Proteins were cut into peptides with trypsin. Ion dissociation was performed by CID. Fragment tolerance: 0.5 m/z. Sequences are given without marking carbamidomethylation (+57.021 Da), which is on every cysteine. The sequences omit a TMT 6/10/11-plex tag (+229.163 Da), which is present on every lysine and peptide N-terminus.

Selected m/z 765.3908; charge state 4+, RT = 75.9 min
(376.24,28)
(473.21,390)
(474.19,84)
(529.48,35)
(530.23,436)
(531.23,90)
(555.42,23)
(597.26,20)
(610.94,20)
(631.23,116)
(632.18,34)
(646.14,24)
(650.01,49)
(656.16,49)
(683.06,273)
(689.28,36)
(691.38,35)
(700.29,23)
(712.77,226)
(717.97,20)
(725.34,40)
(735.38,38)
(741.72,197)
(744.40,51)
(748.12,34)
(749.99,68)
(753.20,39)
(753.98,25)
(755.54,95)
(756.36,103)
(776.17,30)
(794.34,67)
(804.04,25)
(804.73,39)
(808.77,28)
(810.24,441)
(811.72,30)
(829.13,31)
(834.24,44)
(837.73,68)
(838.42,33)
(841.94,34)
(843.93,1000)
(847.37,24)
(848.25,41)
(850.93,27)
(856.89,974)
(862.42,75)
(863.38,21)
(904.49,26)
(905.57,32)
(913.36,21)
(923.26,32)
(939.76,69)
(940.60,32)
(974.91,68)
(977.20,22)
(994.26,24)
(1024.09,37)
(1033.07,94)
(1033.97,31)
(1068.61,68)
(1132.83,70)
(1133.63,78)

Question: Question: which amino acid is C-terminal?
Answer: K, lysine.

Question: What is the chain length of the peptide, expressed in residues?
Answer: Its length is 25 residues.

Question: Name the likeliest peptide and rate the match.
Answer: STDRDWETASAASSLASVAEYTGPK (very strong)

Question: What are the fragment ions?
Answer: 376.24 [y1] | 473.21 [y2] | 530.23 [y3] | 631.23 [y4] | 794.34 [y5] | 923.26 [y6] | 683.06 [y11++] | 689.28 [b4] | 904.49 [b15++] | 1033.07 [b18++] | 1068.61 [b19++] | 474.19 [y2 13C] | 531.23 [y3 13C] | 632.18 [y4 13C]

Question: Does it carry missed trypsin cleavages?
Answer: The missed-cleavage count is 1, with no cut after R4.

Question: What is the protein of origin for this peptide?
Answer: Calmodulin-regulated spectrin-associated protein 1 (Camsap1, A2AHC3), residues 1421 to 1445.